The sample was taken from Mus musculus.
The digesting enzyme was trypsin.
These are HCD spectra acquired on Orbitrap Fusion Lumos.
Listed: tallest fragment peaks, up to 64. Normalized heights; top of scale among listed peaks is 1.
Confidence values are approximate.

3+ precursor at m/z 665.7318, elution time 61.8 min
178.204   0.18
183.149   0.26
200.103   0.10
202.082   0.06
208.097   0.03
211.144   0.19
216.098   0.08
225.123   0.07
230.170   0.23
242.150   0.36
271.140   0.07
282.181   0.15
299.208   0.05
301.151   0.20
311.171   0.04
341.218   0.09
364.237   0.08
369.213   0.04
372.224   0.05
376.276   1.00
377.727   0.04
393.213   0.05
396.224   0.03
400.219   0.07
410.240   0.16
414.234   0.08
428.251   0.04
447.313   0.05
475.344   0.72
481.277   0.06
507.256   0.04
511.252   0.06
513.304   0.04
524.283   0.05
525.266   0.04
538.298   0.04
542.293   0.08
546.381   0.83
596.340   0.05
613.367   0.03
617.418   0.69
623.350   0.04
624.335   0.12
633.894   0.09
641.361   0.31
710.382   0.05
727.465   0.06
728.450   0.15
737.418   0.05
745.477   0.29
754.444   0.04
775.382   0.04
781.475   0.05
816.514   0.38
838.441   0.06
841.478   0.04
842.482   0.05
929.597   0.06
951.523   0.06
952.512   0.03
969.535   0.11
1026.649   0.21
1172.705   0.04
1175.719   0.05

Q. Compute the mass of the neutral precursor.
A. M = (m/z − 1.00728) × 3 = 1994.174 Da.

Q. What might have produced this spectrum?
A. LQVSNVLSQPLAQAAVK(+229.16), 99%

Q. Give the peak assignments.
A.
376.276 y1
475.344 y2
546.381 y3
617.418 y4
745.477 y5
816.514 y6
929.597 y7
1026.649 y8
242.150 b2
341.218 b3
428.251 b4
542.293 b5
641.361 b6
754.444 b7
841.478 b8
969.535 b9
728.450 y5-NH3
225.123 b2-NH3
410.240 b4-H2O
524.283 b5-H2O
525.266 b5-NH3
623.350 b6-H2O
624.335 b6-NH3
737.418 b7-NH3
951.523 b9-H2O
952.512 b9-NH3
613.367 a6
183.149 PL-CO internal
200.103 AQ internal
202.082 SN internal
211.144 PL internal
216.098 SQ internal
271.140 AQA internal
282.181 PLA internal
301.151 VSN internal
400.219 VSNV internal
414.234 SNVL internal
481.277 PLAQA internal
230.170 cleaved tag

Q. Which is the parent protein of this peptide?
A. Dolichyl-diphosphooligosaccharide--protein glycosyltransferase subunit 2 (Rpn2, Q9DBG6), residues 290 to 306.

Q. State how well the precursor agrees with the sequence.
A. The m/z calculates to 665.7315, so the error is +0.4 ppm.

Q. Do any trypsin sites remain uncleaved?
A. No, none.